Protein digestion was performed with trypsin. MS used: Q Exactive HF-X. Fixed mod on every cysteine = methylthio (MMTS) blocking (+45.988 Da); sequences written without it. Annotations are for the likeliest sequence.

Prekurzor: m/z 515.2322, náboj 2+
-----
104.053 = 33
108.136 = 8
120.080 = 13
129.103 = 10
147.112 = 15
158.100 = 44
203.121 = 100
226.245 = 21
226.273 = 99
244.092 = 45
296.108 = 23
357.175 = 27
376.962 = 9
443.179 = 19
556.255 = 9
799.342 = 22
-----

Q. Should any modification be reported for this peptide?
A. Nope.

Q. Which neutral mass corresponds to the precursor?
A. Result 1028.450 Da; calc: (m/z − 1.00728) × 2.

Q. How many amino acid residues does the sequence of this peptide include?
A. It has 8 residues.

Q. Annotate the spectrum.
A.
mz,ion
147.11,y1
296.11,y2
443.18,y3
556.26,y4
799.34,y6
129.10,y1-H2O
203.12,a2
244.09,int(DQ)
357.18,int(DQL)
104.05,M immonium
120.08,F immonium

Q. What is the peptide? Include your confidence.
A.
1. MVDQLFCK (secure)

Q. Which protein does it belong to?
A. General transcription factor II-I (GTF2I, P78347), residues 469 to 476.

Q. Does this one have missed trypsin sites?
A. None.

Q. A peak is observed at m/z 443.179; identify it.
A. m/z 443.179 is labelled y3, which refers to the last 3 residues (FCK), charge 1+.